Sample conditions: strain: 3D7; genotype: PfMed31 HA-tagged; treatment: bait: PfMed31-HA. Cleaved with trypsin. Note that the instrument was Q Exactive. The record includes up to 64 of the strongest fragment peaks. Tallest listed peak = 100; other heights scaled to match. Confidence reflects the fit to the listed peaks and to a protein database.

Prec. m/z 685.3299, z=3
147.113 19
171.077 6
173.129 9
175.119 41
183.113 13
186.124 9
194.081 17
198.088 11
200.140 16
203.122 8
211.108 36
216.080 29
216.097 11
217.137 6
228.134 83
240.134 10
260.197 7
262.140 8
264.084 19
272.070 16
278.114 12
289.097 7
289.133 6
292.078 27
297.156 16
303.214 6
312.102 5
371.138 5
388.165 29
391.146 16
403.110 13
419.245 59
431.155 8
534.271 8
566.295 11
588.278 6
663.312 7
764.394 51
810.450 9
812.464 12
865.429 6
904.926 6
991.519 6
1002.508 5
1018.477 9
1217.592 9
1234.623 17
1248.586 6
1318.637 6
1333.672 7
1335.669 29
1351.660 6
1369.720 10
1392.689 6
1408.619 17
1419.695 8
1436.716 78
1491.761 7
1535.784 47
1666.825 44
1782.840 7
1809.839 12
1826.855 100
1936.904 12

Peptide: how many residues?
The peptide has 18 residues.

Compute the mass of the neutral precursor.
It comes to 2052.968 Da, via (m/z − 1.00728) × 3.

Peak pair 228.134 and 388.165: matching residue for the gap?
The interval measures 160.031 and matches cysteine (C) with carbamidomethylation, residue mass 160.031.

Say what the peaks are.
175.119 -> y1, 419.245 -> y3, 534.271 -> y4, 663.312 -> y5, 1234.623 -> y11, 1335.669 -> y12, 1436.716 -> y13, 1535.784 -> y14, 1666.825 -> y15, 1826.855 -> y16, 228.134 -> b2, 388.165 -> b3, 289.133 -> y2-NH3, 1002.508 -> y8-NH3, 1217.592 -> y11-NH3, 1318.637 -> y12-NH3, 1419.695 -> y13-NH3, 1809.839 -> y16-NH3, 904.926 -> y16-H2O^2, 1936.904 -> y17-H2O, 211.108 -> b2-NH3, 371.138 -> b3-NH3, 200.140 -> a2, 198.088 -> internal-TGG-H2O, 216.097 -> internal-TGG, 264.084 -> internal-C[Carbamidomethyl]M-CO, 289.097 -> internal-QC[Carbamidomethyl], 292.078 -> internal-C[Carbamidomethyl]M, 391.146 -> internal-C[Carbamidomethyl]MV

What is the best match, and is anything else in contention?
VQC[Carbamidomethyl]MVTTGGTSLREDIMR (confidence 0.99)

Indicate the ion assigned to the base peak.
At m/z 1826.855 the ion is y16, which denotes the last 16 residues (CMVTTGGTSLREDIMR), charge 1+.

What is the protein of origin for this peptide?
RNA helicase (PF3D7_0320800, O97285), residues 157 to 174.